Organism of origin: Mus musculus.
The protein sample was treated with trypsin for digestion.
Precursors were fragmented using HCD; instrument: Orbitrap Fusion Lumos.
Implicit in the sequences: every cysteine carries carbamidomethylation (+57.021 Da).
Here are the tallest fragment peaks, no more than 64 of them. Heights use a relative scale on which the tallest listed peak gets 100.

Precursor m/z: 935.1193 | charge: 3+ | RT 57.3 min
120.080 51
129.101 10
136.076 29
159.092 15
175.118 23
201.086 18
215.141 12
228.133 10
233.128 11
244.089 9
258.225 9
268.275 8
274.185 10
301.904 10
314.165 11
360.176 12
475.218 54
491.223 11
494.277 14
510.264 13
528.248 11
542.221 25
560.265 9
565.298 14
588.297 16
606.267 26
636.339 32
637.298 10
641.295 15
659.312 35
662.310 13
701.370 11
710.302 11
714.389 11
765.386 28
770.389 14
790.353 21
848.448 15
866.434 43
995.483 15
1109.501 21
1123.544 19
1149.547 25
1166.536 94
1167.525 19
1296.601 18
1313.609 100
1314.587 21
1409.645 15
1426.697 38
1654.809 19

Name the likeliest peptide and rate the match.
EALMDVMPYVDILFGNETEAATFAR - firm

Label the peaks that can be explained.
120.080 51 imm F
129.101 10 ?
136.076 29 imm Y
159.092 15 ?
175.118 23 y1
201.086 18 b2
215.141 12 ?
228.133 10 ?
233.128 11 ?
244.089 9 ?
258.225 9 ?
268.275 8 ?
274.185 10 ?
301.904 10 ?
314.165 11 b3
360.176 12 ?
475.218 54 PYVD internal
491.223 11 ?
494.277 14 y4
510.264 13 ?
528.248 11 ?
542.221 25 b5-H2O
560.265 9 ?
565.298 14 y5
588.297 16 PYVDI internal
606.267 26 ?
636.339 32 y6
637.298 10 ?
641.295 15 b6-H2O
659.312 35 b6
662.310 13 ?
701.370 11 ?
710.302 11 ?
714.389 11 ?
765.386 28 y7
770.389 14 y14 2+
790.353 21 b7
848.448 15 ?
866.434 43 y8
995.483 15 y9
1109.501 21 y10
1123.544 19 ?
1149.547 25 b10
1166.536 94 y11
1167.525 19 ?
1296.601 18 y12-NH3
1313.609 100 y12
1314.587 21 ?
1409.645 15 y13-NH3
1426.697 38 y13
1654.809 19 y15

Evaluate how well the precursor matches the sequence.
The calculated m/z comes out at 935.1154, for an error of +4.1 ppm.

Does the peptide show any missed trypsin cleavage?
No site was missed.

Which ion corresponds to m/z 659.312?
m/z 659.312 is identified as b6, representing the first 6 residues (EALMDV), charge 1+.

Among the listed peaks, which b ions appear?
b2, b3, b6, b7 and b10.